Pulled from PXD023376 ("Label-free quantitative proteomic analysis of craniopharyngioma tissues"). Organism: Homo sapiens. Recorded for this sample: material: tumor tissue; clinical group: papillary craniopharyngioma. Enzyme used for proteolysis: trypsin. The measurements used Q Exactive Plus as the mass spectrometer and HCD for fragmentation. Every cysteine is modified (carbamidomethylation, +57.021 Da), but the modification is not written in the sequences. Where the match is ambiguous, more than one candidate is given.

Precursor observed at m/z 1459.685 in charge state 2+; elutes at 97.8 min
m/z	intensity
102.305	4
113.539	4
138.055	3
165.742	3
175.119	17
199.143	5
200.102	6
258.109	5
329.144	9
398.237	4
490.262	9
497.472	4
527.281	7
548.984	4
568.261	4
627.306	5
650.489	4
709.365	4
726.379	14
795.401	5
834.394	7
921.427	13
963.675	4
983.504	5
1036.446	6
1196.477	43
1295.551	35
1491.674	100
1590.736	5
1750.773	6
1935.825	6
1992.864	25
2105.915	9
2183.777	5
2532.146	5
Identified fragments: 175.119 (y1) | 490.262 (y4) | 834.394 (y7) | 921.427 (y8) | 1036.446 (y9) | 1196.477 (y10) | 1295.551 (y11) | 1491.674 (y13) | 1590.736 (y14) | 1750.773 (y15) | 1935.825 (y17) | 1992.864 (y18) | 199.143 (b2) | 398.237 (b4) | 527.281 (b5) | 726.379 (b7) | 983.504 (b10) | 795.401 (b8-H2O) | 200.102 (AQ internal) | 258.109 (QE internal) | 329.144 (AQE internal)
First choice: VVAQEAQSLGGQCVPVVCDSSQESEVR
Conf.: almost certain, 99%
Modifications: only the fixed ones
Formula: C118H196N36O46S2
Calculated mass: 2917.3546 Da
Share of listed intensity explained: 85%
Cleavages seen: 16 of 26
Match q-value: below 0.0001
Protein: Dehydrogenase/reductase SDR family member 1 (DHRS1, Q96LJ7)
Position in protein: 46-72
Measured neutral mass: 2917.355 Da
Stretches of unproven order: A3-Q4, A6-Q7, S8-L9, G11-Q12, P15-V16, S21-E23, S24-V26